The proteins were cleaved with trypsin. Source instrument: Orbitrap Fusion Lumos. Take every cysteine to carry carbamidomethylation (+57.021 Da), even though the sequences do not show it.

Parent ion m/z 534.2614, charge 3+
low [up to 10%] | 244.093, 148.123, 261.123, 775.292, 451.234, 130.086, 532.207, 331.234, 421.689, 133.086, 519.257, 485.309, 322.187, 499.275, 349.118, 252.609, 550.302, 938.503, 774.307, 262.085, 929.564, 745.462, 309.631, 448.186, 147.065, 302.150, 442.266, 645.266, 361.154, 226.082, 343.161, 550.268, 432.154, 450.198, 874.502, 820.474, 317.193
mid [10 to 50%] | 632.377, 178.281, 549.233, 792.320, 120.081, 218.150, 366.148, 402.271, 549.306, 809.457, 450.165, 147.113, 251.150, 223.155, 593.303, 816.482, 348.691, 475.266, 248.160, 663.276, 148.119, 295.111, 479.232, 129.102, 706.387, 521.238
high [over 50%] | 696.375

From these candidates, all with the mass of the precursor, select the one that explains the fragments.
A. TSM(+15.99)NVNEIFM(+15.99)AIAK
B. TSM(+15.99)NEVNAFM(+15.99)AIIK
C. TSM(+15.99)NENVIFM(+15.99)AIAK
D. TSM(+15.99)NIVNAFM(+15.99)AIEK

Option A: TSM(+15.99)NVNEIFM(+15.99)AIAK.

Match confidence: secure
Identified fragments: y6 at 696.375 | y6-CH4SO at 632.377 | b5 at 549.233 | b7 at 792.320 | imm(F) at 120.081 | y2 at 218.150 | int(FM(+15.99)A) at 366.148 | y4 at 402.271 | y5 at 549.306 | y7 at 809.457 | b4 at 450.165 | y1 at 147.113 | y6²⁺ at 348.691 | b6 at 663.276 | int(FM(+15.99)) at 295.111 | int(IFM(+15.99)A) at 479.232 | y1-H2O at 129.102 | a5 at 521.238 | int(NE) at 244.093 | b7-NH3 at 775.292 | y1-NH3 at 130.086 | b5-NH3 at 532.207 | y3 at 331.234 | y5-CH4SO at 485.309 | int(SM(+15.99)N) at 349.118 | y8 at 938.503 | b7-H2O at 774.307 | int(M(+15.99)N) at 262.085 | y7-CH4SO at 745.462 | int(SM(+15.99)NV) at 448.186 | b6-H2O at 645.266 | int(M(+15.99)NV) at 361.154 | int(NE-H2O) at 226.082 | int(VNE) at 343.161 | b4-H2O at 432.154 | y8-CH4SO at 874.502